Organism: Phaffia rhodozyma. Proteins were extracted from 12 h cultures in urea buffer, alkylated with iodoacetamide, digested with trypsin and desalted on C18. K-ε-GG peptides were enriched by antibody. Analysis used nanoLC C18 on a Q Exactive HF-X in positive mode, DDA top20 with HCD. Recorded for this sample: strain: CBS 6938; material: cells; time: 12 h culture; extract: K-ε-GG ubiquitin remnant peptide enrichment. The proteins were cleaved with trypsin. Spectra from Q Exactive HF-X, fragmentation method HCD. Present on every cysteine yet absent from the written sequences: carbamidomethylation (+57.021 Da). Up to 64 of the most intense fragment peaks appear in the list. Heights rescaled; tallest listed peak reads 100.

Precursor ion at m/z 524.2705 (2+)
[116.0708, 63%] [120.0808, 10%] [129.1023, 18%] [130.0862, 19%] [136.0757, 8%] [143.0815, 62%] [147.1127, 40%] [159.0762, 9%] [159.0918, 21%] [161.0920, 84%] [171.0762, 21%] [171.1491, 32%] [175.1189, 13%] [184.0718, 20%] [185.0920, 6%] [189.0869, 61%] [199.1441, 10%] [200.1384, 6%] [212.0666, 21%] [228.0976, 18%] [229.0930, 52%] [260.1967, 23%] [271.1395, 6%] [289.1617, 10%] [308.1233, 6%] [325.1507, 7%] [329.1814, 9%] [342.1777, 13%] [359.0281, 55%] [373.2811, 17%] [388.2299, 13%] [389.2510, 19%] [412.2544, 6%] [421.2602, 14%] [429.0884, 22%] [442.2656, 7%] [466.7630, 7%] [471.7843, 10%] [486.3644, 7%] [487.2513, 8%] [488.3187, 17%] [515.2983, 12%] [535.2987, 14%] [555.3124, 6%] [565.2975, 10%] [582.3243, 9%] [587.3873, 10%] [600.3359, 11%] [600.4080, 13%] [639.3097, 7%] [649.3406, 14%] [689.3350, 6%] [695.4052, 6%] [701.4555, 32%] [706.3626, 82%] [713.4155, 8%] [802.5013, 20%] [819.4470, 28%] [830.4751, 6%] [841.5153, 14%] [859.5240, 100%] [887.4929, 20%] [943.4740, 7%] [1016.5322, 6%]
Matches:
  NNLGNFVNR	confident
Mods: none | Monoisotopic mass: 1046.5257 Da | Backbone bonds with an ion: 7 of 8 | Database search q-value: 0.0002 | Protein match: methionine--tRNA ligase (A0A0F7SKF8) | Protein positions: 432-440 | Measured neutral mass: 1046.526 Da | Order not shown by the fragments: none
Assigned peaks: y1 (175.12) | y2 (289.16) | y3 (388.23) | y4 (535.30) | y5 (649.34) | y6 (706.36) | y7 (819.45) | b2 (229.09) | b3 (342.18) | y6-NH3 (689.34) | b2-NH3 (212.07) | b3-NH3 (325.15) | Imm-F (120.08)
Probable co-eluting peptide: STGTTNLLIK/2 at m/z 524.31, with y1 (147.11) | b2 (189.09) | y2 (260.20) | y3 (373.28) | y4 (486.36) | y5 (600.41) | y6 (701.46) | y7 (802.50) | y8 (859.52)